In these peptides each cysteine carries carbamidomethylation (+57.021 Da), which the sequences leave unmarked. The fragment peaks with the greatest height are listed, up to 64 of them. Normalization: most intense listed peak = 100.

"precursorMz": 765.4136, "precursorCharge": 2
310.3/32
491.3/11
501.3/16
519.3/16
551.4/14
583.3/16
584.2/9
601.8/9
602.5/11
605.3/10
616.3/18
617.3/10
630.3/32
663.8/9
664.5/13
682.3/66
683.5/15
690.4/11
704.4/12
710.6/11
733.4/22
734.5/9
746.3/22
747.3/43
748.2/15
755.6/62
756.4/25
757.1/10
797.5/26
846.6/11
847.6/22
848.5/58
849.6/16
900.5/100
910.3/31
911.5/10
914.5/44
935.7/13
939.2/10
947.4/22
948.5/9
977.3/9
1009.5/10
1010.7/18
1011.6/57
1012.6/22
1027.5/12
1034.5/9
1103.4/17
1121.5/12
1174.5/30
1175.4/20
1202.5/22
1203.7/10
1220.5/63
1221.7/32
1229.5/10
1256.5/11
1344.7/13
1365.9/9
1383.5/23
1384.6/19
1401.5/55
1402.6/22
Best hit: KGGLYTLDVSSVYK (confident)
Modifications: none | Precursor error: -0.7 ppm | Cleavages seen: 12 of 13 | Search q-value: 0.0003 | Neutral mass: 1528.813 Da
Marked peaks:
  310.3 y2+
  491.3 a5+
  501.3 b5-H2O+
  519.3 b5+
  583.3 y5+
  682.3 y6+
  683.5 y6+ isotope
  733.4 b7+
  734.5 b7+ isotope
  797.5 y7+
  848.5 b8+
  849.6 b8+ isotope
  910.3 y8+
  911.5 y8+ isotope
  947.4 b9+
  948.5 b9+ isotope
  1011.6 y9+
  1012.6 y9+ isotope
  1034.5 b10+
  1103.4 b11-H2O+
  1121.5 b11+
  1174.5 y10+
  1175.4 y10+ isotope
  1202.5 b12-H2O+
  1203.7 b12-H2O+ isotope
  1220.5 b12+
  1221.7 b12+ isotope
  1344.7 y12+
  1383.5 b13+
  1384.6 b13+ isotope
  1401.5 y13+
  1402.6 y13+ isotope

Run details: Species sampled: Oryza sativa. Sample details: material: undifferentiated cultured cells; extract: tryptic digest. enzyme=trypsin. Analysis was carried out on LTQ Orbitrap. Fragment tolerance: 0.5 m/z.